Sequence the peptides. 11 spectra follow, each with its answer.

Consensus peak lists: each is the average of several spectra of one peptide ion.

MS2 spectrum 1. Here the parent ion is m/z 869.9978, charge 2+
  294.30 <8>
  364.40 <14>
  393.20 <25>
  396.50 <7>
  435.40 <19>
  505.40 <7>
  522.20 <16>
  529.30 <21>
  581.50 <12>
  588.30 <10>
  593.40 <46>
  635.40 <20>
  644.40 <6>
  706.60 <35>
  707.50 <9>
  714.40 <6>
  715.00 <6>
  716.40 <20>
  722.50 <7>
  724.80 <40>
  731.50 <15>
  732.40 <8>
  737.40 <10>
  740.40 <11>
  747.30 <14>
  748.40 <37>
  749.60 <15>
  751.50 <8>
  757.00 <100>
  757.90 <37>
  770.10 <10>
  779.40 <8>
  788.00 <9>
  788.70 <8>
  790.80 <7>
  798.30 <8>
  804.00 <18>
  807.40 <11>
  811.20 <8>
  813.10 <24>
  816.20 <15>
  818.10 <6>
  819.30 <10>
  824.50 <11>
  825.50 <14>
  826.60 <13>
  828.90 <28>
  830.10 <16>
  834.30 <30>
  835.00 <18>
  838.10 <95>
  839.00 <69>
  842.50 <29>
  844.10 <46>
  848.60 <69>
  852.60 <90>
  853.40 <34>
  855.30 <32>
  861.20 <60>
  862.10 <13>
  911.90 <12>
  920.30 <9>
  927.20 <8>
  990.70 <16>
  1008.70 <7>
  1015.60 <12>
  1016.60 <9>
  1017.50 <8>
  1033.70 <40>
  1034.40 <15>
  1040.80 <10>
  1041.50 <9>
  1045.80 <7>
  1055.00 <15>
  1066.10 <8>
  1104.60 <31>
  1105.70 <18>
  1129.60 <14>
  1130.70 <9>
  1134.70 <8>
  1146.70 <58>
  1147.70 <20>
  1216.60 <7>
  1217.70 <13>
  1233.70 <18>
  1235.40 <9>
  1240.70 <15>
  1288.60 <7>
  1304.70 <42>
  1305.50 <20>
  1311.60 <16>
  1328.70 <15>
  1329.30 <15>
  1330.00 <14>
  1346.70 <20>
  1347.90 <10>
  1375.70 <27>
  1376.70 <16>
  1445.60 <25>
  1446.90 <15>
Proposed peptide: LIHASLNNGILSIVM(+15.99)K
ID confidence: 0.99
Mods: oxidation on M15
Theoretical neutral mass: 1737.9811 Da
Assignments: 294.30 -> y2 | 364.40 -> b3 | 393.20 -> y3 | 435.40 -> b4 | 522.20 -> b5 | 593.40 -> y5 | 635.40 -> b6 | 706.60 -> y6 | 707.50 -> y6 iso1 | 731.50 -> b7-H2O | 757.00 -> y14^2 | 819.30 -> y7 | 861.20 -> parent-H2O^2 | 920.30 -> b9 | 990.70 -> y9 | 1015.60 -> b10-H2O | 1016.60 -> b10-H2O iso1 | 1033.70 -> b10 | 1104.60 -> y10 | 1105.70 -> y10 iso1 | 1129.60 -> b11-NH3 | 1130.70 -> b11-NH3 iso1 | 1146.70 -> b11 | 1147.70 -> b11 iso1 | 1216.60 -> b12-NH3 | 1217.70 -> y11 | 1233.70 -> b12 | 1304.70 -> y12 | 1305.50 -> y12 iso1 | 1328.70 -> b13-H2O | 1346.70 -> b13 | 1375.70 -> y13 | 1376.70 -> y13 iso1

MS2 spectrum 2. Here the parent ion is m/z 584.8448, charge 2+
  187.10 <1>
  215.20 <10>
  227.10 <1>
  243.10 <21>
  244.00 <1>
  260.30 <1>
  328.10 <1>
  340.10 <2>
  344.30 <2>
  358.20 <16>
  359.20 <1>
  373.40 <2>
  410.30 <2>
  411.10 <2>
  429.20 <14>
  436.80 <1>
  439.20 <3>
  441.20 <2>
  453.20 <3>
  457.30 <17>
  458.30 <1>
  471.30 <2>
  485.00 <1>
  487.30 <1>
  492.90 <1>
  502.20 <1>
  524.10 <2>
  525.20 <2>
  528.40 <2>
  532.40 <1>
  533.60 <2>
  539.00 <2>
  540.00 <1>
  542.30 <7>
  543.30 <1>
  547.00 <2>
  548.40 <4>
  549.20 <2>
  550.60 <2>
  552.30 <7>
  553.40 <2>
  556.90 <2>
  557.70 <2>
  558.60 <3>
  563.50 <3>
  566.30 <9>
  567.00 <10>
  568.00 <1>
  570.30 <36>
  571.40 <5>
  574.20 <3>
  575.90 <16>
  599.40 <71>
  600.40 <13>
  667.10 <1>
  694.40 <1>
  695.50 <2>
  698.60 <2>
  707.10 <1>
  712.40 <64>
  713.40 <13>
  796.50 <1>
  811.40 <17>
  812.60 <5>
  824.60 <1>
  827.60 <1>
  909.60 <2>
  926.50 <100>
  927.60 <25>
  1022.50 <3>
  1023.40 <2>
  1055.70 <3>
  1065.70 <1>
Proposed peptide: LEDVLPEILK
ID confidence: 0.99
Mods: none
Theoretical neutral mass: 1167.6751 Da
Assignments: 215.20 -> a2 | 243.10 -> b2 | 358.20 -> b3 | 359.20 -> b3 iso1 | 373.40 -> y3 | 429.20 -> a4 | 439.20 -> b4-H2O | 457.30 -> b4 | 458.30 -> b4 iso1 | 542.30 -> a5 | 552.30 -> b5-H2O | 553.40 -> b5-H2O iso1 | 570.30 -> b5 | 571.40 -> b5 iso1 | 575.90 -> parent-H2O^2 | 599.40 -> y5 | 600.40 -> y5 iso1 | 712.40 -> y6 | 713.40 -> y6 iso1 | 811.40 -> y7 | 812.60 -> y7 iso1 | 926.50 -> y8 | 927.60 -> y8 iso1 | 1022.50 -> b9 | 1023.40 -> b9 iso1 | 1055.70 -> y9

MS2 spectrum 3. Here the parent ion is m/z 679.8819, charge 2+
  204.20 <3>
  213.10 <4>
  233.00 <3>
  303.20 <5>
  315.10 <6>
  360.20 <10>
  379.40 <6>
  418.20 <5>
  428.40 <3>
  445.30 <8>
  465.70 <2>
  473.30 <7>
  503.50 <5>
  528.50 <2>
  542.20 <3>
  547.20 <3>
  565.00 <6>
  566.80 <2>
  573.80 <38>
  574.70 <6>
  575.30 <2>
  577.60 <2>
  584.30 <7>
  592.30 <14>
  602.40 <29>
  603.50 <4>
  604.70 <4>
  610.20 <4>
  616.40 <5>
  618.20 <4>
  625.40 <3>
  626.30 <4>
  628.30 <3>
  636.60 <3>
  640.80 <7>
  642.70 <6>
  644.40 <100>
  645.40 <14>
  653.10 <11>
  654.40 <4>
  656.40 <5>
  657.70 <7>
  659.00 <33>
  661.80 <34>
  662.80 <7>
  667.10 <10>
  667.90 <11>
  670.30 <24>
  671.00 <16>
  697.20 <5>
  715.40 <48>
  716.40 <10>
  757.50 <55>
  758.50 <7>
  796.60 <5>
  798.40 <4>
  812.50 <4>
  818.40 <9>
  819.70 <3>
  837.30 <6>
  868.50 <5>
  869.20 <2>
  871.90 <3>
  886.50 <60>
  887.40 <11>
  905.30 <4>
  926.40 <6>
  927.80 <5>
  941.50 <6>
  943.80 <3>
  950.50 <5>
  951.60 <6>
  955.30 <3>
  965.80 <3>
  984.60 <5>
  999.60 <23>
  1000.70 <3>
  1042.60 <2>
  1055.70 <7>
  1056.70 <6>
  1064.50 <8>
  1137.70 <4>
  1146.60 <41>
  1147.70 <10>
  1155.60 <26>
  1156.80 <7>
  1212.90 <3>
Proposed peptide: LVFIELPEDVGK
ID confidence: 0.99
Mods: none
Theoretical neutral mass: 1357.7493 Da
Assignments: 204.20 -> y2 | 303.20 -> y3 | 360.20 -> b3 | 418.20 -> y4 | 445.30 -> a4 | 473.30 -> b4 | 573.80 -> y10^2 | 584.30 -> b5-H2O | 602.40 -> b5 | 603.50 -> b5 iso1 | 626.30 -> y6-H2O | 644.40 -> y6 | 645.40 -> y6 iso1 | 671.00 -> parent-H2O^2 | 715.40 -> b6 | 716.40 -> b6 iso1 | 757.50 -> y7 | 758.50 -> y7 iso1 | 812.50 -> b7 | 868.50 -> y8-H2O | 886.50 -> y8 | 887.40 -> y8 iso1 | 941.50 -> b8 | 999.60 -> y9 | 1000.70 -> y9 iso1 | 1137.70 -> b10-H2O | 1146.60 -> y10 | 1147.70 -> y10 iso1 | 1155.60 -> b10

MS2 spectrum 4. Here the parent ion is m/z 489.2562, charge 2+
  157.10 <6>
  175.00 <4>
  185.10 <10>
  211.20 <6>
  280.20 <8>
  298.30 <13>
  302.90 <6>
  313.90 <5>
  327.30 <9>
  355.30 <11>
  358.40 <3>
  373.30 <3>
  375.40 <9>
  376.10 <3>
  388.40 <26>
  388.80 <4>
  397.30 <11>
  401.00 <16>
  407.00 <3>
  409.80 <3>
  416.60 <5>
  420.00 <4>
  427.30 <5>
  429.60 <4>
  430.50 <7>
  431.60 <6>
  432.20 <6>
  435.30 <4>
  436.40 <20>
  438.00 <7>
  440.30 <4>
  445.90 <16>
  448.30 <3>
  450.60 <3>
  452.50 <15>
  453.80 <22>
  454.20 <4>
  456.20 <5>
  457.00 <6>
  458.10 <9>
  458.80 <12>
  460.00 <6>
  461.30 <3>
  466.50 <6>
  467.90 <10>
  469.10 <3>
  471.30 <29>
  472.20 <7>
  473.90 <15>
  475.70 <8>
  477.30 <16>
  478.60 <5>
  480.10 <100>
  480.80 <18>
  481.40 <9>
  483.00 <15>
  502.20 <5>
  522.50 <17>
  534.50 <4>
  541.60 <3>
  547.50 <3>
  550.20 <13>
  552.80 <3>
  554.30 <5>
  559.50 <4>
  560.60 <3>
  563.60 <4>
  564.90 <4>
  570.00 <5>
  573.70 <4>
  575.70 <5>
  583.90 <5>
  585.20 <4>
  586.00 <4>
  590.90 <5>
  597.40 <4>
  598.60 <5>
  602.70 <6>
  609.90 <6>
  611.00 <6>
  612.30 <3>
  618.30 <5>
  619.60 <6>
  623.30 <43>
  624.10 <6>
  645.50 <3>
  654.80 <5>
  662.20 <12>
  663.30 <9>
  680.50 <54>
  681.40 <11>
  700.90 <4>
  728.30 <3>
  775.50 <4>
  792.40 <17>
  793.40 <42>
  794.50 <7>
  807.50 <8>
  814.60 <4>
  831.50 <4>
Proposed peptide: SPLGTFAER
ID confidence: 0.99
Mods: none
Theoretical neutral mass: 976.4978 Da
Assignments: 185.10 -> b2 | 280.20 -> b3-H2O | 298.30 -> b3 | 355.30 -> b4 | 375.40 -> y3 | 397.30 -> y7^2 | 445.90 -> y8^2 | 480.10 -> parent-H2O^2 | 522.50 -> y4 | 623.30 -> y5 | 680.50 -> y6 | 681.40 -> y6 iso1 | 793.40 -> y7 | 794.50 -> y7 iso1

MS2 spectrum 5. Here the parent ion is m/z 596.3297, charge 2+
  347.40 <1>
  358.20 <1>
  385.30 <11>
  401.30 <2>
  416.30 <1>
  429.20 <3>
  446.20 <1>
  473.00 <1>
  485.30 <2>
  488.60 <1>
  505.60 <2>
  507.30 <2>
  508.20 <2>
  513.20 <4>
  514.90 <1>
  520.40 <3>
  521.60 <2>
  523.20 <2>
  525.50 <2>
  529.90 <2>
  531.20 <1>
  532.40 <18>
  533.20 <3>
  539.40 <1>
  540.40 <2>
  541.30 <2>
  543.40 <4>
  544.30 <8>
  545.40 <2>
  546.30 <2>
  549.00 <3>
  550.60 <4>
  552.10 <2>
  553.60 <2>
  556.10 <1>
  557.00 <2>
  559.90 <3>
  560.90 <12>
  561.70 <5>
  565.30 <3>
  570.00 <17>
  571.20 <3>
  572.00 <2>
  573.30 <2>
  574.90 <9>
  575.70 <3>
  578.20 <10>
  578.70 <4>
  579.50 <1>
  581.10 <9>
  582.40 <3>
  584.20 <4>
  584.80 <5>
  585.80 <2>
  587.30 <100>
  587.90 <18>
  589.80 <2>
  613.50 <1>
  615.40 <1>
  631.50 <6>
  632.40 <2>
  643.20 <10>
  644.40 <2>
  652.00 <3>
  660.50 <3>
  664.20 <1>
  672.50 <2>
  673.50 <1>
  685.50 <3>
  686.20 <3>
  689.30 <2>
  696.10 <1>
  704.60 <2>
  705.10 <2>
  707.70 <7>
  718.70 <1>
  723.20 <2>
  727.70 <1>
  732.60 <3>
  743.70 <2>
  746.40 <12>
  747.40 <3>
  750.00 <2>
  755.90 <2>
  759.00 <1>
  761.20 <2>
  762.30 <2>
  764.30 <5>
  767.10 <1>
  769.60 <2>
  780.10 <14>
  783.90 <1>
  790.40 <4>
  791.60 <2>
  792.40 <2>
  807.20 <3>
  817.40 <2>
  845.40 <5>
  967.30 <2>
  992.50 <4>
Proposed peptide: QAFVDVFPIR
ID confidence: 0.99
Mods: none
Theoretical neutral mass: 1190.6448 Da
Assignments: 385.30 -> y3 | 429.20 -> b4-NH3 | 532.40 -> y4 | 543.40 -> b5-H2O | 544.30 -> b5-NH3 | 545.40 -> b5-NH3 iso1 | 587.30 -> parent-H2O^2 | 631.50 -> y5 | 632.40 -> y5 iso1 | 643.20 -> b6-NH3 | 746.40 -> y6 | 747.40 -> y6 iso1 | 790.40 -> b7-NH3 | 791.60 -> b7-NH3 iso1 | 845.40 -> y7 | 992.50 -> y8

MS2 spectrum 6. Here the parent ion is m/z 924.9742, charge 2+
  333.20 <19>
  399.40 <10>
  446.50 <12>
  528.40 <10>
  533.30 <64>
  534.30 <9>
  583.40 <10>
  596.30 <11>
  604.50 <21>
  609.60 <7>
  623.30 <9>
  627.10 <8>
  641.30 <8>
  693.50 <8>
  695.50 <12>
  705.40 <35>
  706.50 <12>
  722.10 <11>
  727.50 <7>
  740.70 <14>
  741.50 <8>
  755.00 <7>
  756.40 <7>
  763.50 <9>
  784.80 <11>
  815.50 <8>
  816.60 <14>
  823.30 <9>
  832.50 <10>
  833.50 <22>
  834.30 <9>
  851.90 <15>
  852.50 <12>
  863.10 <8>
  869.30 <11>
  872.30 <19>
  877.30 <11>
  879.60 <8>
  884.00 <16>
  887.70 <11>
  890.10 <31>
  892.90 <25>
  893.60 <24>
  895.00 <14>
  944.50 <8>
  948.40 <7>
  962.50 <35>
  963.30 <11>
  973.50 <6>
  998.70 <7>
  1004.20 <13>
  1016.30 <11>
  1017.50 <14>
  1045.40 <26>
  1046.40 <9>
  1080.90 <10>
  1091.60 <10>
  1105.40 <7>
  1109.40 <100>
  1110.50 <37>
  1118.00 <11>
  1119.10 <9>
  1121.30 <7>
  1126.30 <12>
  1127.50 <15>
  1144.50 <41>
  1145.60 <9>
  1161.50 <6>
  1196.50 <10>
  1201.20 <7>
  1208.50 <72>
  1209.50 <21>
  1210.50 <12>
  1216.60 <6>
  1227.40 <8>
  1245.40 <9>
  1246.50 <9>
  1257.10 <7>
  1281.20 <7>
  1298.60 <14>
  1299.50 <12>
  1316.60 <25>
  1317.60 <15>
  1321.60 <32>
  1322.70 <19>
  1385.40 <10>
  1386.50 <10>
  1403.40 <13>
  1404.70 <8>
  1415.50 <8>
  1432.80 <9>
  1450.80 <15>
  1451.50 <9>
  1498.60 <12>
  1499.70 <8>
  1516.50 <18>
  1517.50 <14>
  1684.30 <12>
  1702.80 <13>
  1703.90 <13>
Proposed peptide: LGLDELVM(+15.99)EQTASLWK
ID confidence: 0.99
Mods: oxidation on M8
Theoretical neutral mass: 1847.9339 Da
Assignments: 333.20 -> y2 | 399.40 -> b4 | 446.50 -> y3 | 528.40 -> b5 | 533.30 -> y4 | 534.30 -> y4 iso1 | 604.50 -> y5 | 623.30 -> b6-H2O | 641.30 -> b6 | 705.40 -> y6 | 706.50 -> y6 iso1 | 815.50 -> y7-H2O | 833.50 -> y7 | 944.50 -> y8-H2O | 962.50 -> y8 | 998.70 -> b9-H2O | 1016.30 -> b9 | 1109.40 -> y9 | 1110.50 -> y9 iso1 | 1127.50 -> b10-NH3 | 1144.50 -> b10 | 1145.60 -> b10 iso1 | 1208.50 -> y10 | 1209.50 -> y10 iso1 | 1245.40 -> b11 | 1246.50 -> b11 iso1 | 1298.60 -> b12-H2O | 1299.50 -> b12-H2O iso1 | 1316.60 -> b12 | 1317.60 -> b12 iso1 | 1321.60 -> y11 | 1322.70 -> y11 iso1 | 1450.80 -> y12 | 1702.80 -> b15 | 1703.90 -> b15 iso1

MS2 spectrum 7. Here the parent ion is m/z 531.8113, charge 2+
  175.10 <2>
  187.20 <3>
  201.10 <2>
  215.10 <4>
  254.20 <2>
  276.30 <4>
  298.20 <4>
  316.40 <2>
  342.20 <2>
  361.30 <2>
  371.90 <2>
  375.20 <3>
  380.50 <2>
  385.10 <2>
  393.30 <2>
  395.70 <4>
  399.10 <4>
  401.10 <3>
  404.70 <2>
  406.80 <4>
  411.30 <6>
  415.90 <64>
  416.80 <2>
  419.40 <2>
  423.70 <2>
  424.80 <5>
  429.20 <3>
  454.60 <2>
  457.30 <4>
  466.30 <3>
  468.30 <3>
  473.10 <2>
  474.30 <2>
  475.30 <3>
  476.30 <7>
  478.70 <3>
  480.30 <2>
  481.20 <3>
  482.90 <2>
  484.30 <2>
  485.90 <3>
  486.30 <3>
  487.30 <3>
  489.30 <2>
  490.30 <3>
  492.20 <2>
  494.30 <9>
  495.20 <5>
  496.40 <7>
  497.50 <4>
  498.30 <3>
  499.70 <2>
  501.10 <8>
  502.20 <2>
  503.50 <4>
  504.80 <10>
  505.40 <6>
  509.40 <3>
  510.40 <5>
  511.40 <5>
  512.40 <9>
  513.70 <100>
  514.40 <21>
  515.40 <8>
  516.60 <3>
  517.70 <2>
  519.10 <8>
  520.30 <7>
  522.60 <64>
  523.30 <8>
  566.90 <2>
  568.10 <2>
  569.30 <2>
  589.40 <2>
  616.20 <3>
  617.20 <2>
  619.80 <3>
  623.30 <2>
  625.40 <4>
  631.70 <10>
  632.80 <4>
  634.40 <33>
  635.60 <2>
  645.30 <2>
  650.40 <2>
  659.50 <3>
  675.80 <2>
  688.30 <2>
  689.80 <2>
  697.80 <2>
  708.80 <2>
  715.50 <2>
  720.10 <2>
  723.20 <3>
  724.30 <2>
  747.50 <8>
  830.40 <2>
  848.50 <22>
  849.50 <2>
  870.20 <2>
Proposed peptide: LTTITGTVTR
ID confidence: 0.99
Mods: none
Theoretical neutral mass: 1061.6081 Da
Assignments: 175.10 -> y1 | 187.20 -> a2 | 215.10 -> b2 | 276.30 -> y2 | 298.20 -> b3-H2O | 375.20 -> y3 | 411.30 -> b4-H2O | 415.90 -> y8-H2O^2 | 429.20 -> b4 | 476.30 -> y4 | 512.40 -> b5-H2O | 522.60 -> parent-H2O^2 | 634.40 -> y6 | 635.60 -> y6 iso1 | 747.50 -> y7 | 848.50 -> y8 | 849.50 -> y8 iso1

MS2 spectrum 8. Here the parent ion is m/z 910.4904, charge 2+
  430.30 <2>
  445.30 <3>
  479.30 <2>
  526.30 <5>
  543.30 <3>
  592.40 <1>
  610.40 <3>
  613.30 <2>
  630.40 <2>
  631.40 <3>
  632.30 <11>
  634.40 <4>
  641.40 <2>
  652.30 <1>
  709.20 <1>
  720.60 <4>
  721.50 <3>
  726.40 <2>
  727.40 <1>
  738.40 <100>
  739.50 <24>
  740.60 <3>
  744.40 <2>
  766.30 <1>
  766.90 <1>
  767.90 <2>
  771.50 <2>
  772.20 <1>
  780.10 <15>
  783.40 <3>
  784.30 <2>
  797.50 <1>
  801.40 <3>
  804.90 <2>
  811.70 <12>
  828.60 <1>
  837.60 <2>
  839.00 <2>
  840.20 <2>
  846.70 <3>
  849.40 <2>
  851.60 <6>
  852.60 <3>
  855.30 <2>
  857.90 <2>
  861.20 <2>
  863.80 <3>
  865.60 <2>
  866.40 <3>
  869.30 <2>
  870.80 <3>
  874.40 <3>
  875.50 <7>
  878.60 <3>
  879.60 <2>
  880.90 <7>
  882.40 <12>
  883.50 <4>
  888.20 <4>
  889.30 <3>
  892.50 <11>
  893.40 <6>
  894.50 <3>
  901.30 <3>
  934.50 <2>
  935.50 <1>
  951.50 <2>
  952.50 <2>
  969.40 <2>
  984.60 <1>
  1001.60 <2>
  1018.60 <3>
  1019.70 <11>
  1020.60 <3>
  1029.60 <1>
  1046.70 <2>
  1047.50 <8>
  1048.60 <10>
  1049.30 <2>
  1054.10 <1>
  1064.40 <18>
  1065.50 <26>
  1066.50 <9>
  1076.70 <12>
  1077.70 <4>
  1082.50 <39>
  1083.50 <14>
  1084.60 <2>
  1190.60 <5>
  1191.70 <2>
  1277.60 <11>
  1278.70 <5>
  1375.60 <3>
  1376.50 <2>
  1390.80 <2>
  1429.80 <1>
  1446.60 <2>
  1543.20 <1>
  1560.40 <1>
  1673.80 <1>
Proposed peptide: M(+15.99)NPALSNGPALPPVANLK
ID confidence: 0.99
Mods: oxidation on M1
Theoretical neutral mass: 1818.9662 Da
Assignments: 445.30 -> y4 | 543.30 -> b5 | 641.40 -> y6 | 738.40 -> y7 | 739.50 -> y7 iso1 | 744.40 -> b7 | 780.10 -> y16^2 | 783.40 -> b8-H2O | 801.40 -> b8 | 851.60 -> y8 | 852.60 -> y8 iso1 | 952.50 -> b10-NH3 | 1001.60 -> y10-H2O | 1019.70 -> y10 | 1020.60 -> y10 iso1 | 1064.40 -> b11-H2O | 1065.50 -> b11-NH3 | 1066.50 -> b11-NH3 iso1 | 1076.70 -> y11 | 1077.70 -> y11 iso1 | 1082.50 -> b11 | 1083.50 -> b11 iso1 | 1190.60 -> y12 | 1191.70 -> y12 iso1 | 1277.60 -> y13 | 1278.70 -> y13 iso1 | 1375.60 -> b14 | 1376.50 -> b14 iso1 | 1390.80 -> y14

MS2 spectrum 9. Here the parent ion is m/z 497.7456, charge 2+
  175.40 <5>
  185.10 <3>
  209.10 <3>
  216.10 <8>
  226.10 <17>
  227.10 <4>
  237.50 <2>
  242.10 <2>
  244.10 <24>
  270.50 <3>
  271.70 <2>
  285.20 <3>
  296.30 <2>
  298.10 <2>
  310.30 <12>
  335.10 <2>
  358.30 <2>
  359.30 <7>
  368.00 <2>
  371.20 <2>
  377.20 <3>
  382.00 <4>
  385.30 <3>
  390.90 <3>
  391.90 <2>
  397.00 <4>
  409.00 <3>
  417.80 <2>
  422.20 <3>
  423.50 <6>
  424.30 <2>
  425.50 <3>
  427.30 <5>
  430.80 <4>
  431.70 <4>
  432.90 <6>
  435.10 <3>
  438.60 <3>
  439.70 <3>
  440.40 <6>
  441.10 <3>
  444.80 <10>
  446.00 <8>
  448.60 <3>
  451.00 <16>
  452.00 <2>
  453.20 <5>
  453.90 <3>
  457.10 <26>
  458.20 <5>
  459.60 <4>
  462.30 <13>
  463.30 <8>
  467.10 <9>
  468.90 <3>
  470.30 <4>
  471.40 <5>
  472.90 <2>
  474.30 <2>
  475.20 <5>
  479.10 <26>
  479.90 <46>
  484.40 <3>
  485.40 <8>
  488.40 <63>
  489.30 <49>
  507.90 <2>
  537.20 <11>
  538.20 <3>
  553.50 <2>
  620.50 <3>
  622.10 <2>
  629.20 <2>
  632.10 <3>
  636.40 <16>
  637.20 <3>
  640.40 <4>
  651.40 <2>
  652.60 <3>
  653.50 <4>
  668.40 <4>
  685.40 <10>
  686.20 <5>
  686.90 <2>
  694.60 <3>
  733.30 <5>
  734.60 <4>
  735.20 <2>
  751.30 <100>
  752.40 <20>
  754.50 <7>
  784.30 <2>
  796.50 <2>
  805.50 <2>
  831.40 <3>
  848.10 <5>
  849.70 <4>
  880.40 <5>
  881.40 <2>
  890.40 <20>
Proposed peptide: NEDVNIYK
ID confidence: 0.99
Mods: none
Theoretical neutral mass: 993.4767 Da
Assignments: 216.10 -> a2 | 226.10 -> b2-H2O | 244.10 -> b2 | 310.30 -> y2 | 359.30 -> b3 | 488.40 -> parent-H2O^2 | 537.20 -> y4 | 538.20 -> y4 iso1 | 636.40 -> y5 | 668.40 -> b6-NH3 | 685.40 -> b6 | 751.30 -> y6 | 752.40 -> y6 iso1 | 831.40 -> b7-NH3 | 880.40 -> y7 | 881.40 -> y7 iso1

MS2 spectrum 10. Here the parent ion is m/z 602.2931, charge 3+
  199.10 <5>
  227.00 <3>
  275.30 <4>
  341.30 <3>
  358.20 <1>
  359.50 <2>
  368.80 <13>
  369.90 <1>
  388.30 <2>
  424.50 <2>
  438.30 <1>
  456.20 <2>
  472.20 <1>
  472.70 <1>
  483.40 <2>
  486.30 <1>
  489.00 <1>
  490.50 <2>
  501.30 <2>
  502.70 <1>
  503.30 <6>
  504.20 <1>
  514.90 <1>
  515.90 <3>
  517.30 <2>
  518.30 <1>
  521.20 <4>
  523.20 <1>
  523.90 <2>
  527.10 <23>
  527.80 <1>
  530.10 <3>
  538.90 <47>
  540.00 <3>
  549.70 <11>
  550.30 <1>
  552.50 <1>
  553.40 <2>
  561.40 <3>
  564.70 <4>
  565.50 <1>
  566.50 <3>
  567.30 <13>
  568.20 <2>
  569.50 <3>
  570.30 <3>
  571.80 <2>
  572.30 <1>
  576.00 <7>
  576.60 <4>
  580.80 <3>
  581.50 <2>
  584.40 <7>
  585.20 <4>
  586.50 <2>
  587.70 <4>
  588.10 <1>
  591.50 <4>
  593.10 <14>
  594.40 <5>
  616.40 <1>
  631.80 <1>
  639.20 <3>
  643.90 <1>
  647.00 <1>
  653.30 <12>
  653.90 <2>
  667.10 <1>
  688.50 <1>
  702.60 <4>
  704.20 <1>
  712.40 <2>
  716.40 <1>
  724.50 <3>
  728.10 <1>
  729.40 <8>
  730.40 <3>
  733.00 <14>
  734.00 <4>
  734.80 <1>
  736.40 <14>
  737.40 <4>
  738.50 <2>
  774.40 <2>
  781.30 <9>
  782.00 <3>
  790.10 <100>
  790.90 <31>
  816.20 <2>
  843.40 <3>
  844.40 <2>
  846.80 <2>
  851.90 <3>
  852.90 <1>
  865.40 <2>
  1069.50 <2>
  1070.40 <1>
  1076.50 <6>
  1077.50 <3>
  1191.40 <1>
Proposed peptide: LINC(+57.02)LDPNEPPTHER
ID confidence: 0.99
Mods: carbamidomethylation on C4
Theoretical neutral mass: 1803.8574 Da
Assignments: 341.30 -> b3 | 368.80 -> y6^2 | 501.30 -> b4 | 527.10 -> y13^3 | 538.90 -> y9^2 | 639.20 -> y5 | 653.30 -> y11^2 | 712.40 -> b6-NH3 | 729.40 -> b6 | 730.40 -> b6 iso1 | 733.00 -> y12^2 | 736.40 -> y6 | 737.40 -> y6 iso1 | 781.30 -> y13-H2O^2 or y13-NH3^2 | 790.10 -> y13^2 | 1069.50 -> b9 | 1070.40 -> b9 iso1 | 1076.50 -> y9 | 1077.50 -> y9 iso1

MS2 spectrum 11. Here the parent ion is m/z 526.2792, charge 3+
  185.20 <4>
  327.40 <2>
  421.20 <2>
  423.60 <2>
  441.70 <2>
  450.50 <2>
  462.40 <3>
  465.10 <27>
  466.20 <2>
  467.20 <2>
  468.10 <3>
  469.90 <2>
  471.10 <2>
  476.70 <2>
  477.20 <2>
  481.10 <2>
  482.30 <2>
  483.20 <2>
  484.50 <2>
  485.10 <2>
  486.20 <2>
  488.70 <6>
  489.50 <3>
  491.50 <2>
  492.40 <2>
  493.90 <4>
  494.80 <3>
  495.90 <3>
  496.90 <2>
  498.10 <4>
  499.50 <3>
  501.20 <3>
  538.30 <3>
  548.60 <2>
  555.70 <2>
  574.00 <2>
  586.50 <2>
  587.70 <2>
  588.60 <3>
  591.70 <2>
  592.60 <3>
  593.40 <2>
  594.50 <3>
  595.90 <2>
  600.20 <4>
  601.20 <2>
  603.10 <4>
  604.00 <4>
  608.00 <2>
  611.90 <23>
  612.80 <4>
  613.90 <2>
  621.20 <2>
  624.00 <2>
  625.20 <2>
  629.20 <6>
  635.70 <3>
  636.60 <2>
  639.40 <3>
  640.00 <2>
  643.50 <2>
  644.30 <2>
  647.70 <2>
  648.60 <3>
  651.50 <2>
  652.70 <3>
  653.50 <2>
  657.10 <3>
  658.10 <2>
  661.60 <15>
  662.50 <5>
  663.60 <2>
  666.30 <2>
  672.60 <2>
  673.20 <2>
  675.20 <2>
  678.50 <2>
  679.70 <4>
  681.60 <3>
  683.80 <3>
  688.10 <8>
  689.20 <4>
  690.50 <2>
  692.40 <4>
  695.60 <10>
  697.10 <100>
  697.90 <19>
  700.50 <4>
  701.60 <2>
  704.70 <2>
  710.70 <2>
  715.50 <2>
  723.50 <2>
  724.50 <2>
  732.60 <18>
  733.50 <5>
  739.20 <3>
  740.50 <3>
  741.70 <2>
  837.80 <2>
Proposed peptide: LAAVFHTHGGPENVK
ID confidence: 0.99
Mods: none
Theoretical neutral mass: 1575.8158 Da
Assignments: 185.20 -> b2 | 465.10 -> y13^3 | 611.90 -> y11^2 | 639.40 -> b6 | 661.60 -> y12^2 | 688.10 -> y13-H2O^2 | 697.10 -> y13^2 | 700.50 -> y7 | 732.60 -> y14^2 | 740.50 -> b7

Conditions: The sample under study is from Schizosaccharomyces pombe. Fragmented using CID. The fragment scans are low resolution (about ±0.5 m/z).